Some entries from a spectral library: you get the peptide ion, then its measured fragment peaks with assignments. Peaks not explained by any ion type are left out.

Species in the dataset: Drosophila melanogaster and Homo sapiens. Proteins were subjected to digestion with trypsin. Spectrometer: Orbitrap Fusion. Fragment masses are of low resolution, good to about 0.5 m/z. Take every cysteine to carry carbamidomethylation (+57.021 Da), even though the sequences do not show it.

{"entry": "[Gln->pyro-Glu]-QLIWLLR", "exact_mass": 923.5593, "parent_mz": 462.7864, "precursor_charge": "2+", "ions": [[587.2, 999, "y(4)"], [401.2, 724, "y(3)"], [159.1, 579, "imm W"], [588.3, 356, "y(4) isotope"], [288.1, 310, "y(2)"], [175.1, 308, "y(1)"], [524.2, 166, "b(4)"], [402.2, 109, "y(3) isotope"], [700.3, 96, "y(5)"], [197.1, 88, "a(2)"], [271.1, 78, "y(2)-NH3"], [225.1, 57, "b(2)"], [570.2, 48, "y(4)-NH3"], [310.1, 45, "a(3)"], [525.2, 43, "b(4) isotope"], [496.2, 40, "a(4)"], [350.8, 34, "y(5)^2+"], [384.2, 30, "y(3)-NH3"], [294.2, 29, "y(4)^2+"], [338.1, 28, "b(3)"], [701.3, 28, "y(5) isotope"], [571.3, 13, "y(4)-NH3 isotope"]]}
Estimated confidence: secure

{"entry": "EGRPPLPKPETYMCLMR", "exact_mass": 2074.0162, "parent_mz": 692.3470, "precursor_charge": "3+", "ions": [[704.3, 999, "y(11)-H2O^2+"], [650.2, 334, "b(6)"], [875.4, 246, "b(8)"], [175.1, 202, "y(1)"], [600.8, 201, "y(9)^2+"], [1200.3, 187, "y(9)"], [876.3, 147, "b(8) isotope"], [1201.3, 139, "y(9) isotope"], [686.5, 139, "p-H2O^3+"], [866.9, 127, "y(14)^2+"], [651.2, 124, "b(6) isotope"], [552.2, 103, "y(8)^2+"], [343.1, 103, "b(3)"], [665.2, 102, "y(10)^2+"], [1103.3, 100, "y(8)"], [873.2, 98, "y(6)"], [187.1, 96, "b(2)"], [136.0, 96, "imm Y"], [710.2, 92, "y(5)"]]}
Estimated confidence: secure

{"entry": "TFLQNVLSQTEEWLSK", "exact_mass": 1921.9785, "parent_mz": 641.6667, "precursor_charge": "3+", "ions": [[221.1, 999, "a(2)"], [892.3, 550, "y(7)"], [703.3, 481, "b(6)"], [249.1, 448, "b(2)"], [1107.3, 438, "y(9)"], [234.1, 388, "y(2)"], [604.2, 369, "b(5)"], [791.2, 296, "y(6)"], [662.2, 266, "y(5)"], [533.2, 250, "y(4)"], [686.2, 250, "b(6)-NH3"], [893.3, 250, "y(7) isotope"], [347.2, 243, "y(3)"], [216.1, 194, "y(2)-H2O"], [159.0, 174, "imm W"], [501.8, 154, "y(8)-H2O^2+"], [130.1, 146, "y(1)-NH3"], [362.1, 141, "b(3)"], [120.0, 140, "imm F"], [587.1, 138, "b(5)-NH3"], [1108.3, 138, "y(9) isotope"], [1003.3, 132, "y(8)-NH3"], [1020.3, 132, "y(8)"], [490.2, 129, "b(4)"], [147.1, 125, "y(1)"], [685.2, 114, "b(6)-H2O"], [704.2, 111, "b(6) isotope"], [129.1, 99, "y(1)-H2O"], [792.1, 92, "y(6) isotope"], [605.2, 84, "b(5) isotope"], [1220.4, 77, "y(10)"], [534.1, 71, "y(4) isotope"], [663.2, 66, "y(5) isotope"], [302.8, 63, "b(5)^2+"]]}
Estimated confidence: secure